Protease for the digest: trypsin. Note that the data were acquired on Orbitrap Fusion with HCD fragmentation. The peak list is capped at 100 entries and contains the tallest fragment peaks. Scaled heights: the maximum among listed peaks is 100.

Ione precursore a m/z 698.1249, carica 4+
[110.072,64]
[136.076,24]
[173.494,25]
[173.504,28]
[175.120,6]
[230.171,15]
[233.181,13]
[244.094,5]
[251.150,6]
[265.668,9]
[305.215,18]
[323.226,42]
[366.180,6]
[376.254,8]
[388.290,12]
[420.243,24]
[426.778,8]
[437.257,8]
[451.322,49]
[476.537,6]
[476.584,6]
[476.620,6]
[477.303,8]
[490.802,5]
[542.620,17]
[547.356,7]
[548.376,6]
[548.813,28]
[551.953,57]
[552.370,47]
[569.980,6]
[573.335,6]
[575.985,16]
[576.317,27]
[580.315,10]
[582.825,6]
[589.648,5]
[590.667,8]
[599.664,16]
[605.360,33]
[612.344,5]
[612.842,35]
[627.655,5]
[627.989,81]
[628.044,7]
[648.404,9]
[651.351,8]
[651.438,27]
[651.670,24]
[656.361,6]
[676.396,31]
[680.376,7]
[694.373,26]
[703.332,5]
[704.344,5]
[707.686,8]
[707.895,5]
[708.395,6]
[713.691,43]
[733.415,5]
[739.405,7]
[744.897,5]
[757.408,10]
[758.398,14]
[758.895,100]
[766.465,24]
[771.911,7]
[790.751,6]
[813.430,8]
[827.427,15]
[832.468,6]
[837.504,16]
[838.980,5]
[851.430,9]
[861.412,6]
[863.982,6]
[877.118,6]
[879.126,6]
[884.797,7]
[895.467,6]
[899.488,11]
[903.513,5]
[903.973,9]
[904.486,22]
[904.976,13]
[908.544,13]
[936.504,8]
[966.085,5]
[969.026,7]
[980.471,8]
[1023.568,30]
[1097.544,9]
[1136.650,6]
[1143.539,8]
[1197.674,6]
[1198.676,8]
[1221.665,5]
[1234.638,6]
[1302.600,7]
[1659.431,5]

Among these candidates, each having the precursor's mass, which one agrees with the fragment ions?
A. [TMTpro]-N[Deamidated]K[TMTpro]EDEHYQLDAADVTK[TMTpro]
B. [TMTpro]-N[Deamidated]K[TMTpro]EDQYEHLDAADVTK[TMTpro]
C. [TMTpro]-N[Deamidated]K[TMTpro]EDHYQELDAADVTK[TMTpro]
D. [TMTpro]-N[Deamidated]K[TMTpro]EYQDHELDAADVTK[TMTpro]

B

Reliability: 0.99
Explained peaks: 110.072 -> H immonium; 136.076 -> Y immonium; 244.094 -> DQ internal; 251.150 -> HL internal; 305.215 -> whole tag; 366.180 -> HLD internal; 420.243 -> b1; 426.778 -> b2(2+); 451.322 -> y1; 548.813 -> b4(2+); 551.953 -> b8(3+); 552.370 -> y2; 589.648 -> b9(3+); 612.842 -> b5(2+); 627.989 -> b10(3+); 651.438 -> y3; 651.670 -> b11(3+); 694.373 -> b6(2+); 713.691 -> b13(3+); 758.895 -> b7(2+); 766.465 -> y4; 790.751 -> y15(3+); 827.427 -> b8(2+); 837.504 -> y5; 908.544 -> y6; 1023.568 -> y7; 1136.650 -> y8